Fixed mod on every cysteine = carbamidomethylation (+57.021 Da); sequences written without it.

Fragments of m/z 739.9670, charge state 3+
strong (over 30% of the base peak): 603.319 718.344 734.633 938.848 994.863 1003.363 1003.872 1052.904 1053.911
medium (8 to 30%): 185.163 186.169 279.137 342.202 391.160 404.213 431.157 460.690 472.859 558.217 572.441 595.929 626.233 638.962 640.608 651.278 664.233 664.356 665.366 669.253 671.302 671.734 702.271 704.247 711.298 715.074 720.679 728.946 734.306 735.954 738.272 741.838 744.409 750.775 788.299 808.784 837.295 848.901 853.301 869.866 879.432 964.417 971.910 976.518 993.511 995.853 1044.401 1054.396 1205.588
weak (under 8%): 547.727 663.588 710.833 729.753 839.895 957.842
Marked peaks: [(603.319, "y(6)"), (718.344, "y(7)"), (964.417, "y(9)"), (788.299, "y(14)++"), (938.848, "y(16)++"), (626.233, "y(16)+++"), (1003.363, "y(17)++"), (669.253, "y(17)+++"), (1052.904, "y(18)++"), (702.271, "y(18)+++"), (342.202, "b(3)"), (729.753, "y(13)-H2O++"), (837.295, "y(15)-NH3++"), (994.863, "y(17)-NH3++"), (1044.401, "y(18)-NH3++"), (185.163, "a(2)"), (431.157, "internal-EWD"), (1003.872, "y(17)++ M+1")]
Best match: IVEWDVANECMDDSGNGLR and a calcium ion in place of two protons (+37.947 Da), position not fixed by the fragments (40%)

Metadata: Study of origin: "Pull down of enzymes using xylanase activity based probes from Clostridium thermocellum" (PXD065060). The specimen is from Acetivibrio thermocellus DSM 2360. Sample conditions: strain: DSM 2360; material: secretome; medium: MTC medium with cellobiose. Peptides were produced with trypsin as the protease. For these measurements the instrument was timsTOF HT.